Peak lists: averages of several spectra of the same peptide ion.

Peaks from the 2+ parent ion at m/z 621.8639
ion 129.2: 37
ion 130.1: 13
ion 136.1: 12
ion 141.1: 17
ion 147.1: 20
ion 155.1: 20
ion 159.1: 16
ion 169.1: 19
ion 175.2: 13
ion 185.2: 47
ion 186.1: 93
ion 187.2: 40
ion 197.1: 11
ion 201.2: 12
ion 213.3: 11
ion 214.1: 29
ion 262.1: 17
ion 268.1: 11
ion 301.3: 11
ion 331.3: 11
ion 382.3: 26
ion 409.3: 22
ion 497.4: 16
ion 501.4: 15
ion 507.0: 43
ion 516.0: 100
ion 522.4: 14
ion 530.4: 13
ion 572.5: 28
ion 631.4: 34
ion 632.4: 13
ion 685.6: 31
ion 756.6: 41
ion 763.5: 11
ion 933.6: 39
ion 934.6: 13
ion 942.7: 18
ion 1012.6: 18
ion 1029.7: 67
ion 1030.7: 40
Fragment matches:
mz,ion
186.1,a2
1029.7,y10
756.6,y8
1030.7,y10 iso1
129.2,y1-H2O
685.6,y7
214.1,b2
572.5,y6
147.1,y1
1012.6,y10-NH3
942.7,y9
159.1,Imm-W
501.4,y5
530.4,a5
301.3,b3
331.3,y3
197.1,b2-NH3
Hits:
1) NVSWAIAGLALK [99%]
Elemental formula: C58H95N15O15
Calculated monoisotopic mass: 1241.7132 Da
Stretches of unproven order: N1-V2, G8-L9, A10-L11

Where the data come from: Species of origin: Zea mays. These are HCD spectra. Expect fragment mass errors of up to 0.5 m/z.